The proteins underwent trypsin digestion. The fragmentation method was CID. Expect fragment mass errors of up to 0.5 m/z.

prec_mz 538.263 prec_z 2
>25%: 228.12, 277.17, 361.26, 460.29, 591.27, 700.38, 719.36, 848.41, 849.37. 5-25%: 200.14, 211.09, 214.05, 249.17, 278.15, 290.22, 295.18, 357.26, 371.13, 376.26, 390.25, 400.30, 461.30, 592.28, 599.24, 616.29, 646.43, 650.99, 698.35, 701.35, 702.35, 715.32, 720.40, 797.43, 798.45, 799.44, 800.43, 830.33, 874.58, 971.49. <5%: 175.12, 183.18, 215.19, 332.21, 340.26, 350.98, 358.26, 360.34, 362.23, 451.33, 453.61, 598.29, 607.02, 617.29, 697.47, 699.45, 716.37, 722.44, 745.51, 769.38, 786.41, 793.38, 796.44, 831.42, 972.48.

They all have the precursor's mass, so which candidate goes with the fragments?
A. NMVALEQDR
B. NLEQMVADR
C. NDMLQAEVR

Select B (NLEQMVADR). The b and y ion matches total 4 for A, 13 for B and 4 for C.

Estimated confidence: confident
Ions assigned:
| m/z | ion |
|---|---|
| 175.12 | y1 |
| 200.14 | a2 |
| 211.09 | b2-NH3 |
| 228.12 | b2 |
| 290.22 | y2 |
| 340.26 | b3-NH3 |
| 357.26 | b3 |
| 358.26 | b3 isotope |
| 360.34 | y6++ |
| 361.26 | y3 |
| 362.23 | y3 isotope |
| 460.29 | y4 |
| 461.30 | y4 isotope |
| 591.27 | y5 |
| 592.28 | y5 isotope |
| 598.29 | b5-H2O |
| 599.24 | b5-NH3 |
| 616.29 | b5 |
| 617.29 | b5 isotope |
| 698.35 | b6-NH3 |
| 699.45 | b6-NH3 isotope |
| 715.32 | b6 |
| 716.37 | b6 isotope |
| 719.36 | y6 |
| 720.40 | y6 isotope |
| 769.38 | b7-NH3 |
| 786.41 | b7 |
| 830.33 | y7-H2O |
| 848.41 | y7 |
| 849.37 | y7 isotope |